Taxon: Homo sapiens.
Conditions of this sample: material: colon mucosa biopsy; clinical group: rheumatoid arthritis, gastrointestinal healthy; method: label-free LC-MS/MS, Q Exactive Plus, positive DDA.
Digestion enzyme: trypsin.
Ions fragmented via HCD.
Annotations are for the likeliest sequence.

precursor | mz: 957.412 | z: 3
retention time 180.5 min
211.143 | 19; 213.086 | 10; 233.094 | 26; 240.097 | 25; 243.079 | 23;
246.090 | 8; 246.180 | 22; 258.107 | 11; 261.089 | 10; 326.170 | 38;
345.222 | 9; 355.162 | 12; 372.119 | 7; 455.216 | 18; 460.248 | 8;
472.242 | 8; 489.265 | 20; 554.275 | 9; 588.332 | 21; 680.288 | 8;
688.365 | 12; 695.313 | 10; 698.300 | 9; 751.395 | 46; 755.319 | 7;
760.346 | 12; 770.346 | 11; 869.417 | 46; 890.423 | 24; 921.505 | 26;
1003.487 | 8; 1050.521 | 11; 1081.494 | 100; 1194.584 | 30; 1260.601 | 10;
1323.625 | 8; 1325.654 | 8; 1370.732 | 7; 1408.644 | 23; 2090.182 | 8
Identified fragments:
a(2)	233.094
b(2)-H2O	243.079
b(2)	261.089
internal LPD	326.170
b(3)-H2O	372.119
internal ELPD	455.216
y(4)	554.275
y(6)	770.346
y(7)	869.417
y(9)	1081.494
y(10)	1194.584
y(11)	1323.625
Candidate: EMEQSMNMLNSNHELPDVSEFMTR with an M+1 precursor
Match confidence: probable
PTMs: none
Share of listed intensity explained: 45%
Backbone bonds with an ion: 7 of 23
Protein: Endoplasmic reticulum membrane protein complex subunit 7 (EMC7, Q9NPA0)
Location: 193-216
Measured neutral mass: 2869.214 Da (M+1 peak)
Stretches of unproven order: E1-M2, E3-H13, P16-D17, S19-E20, F21-R24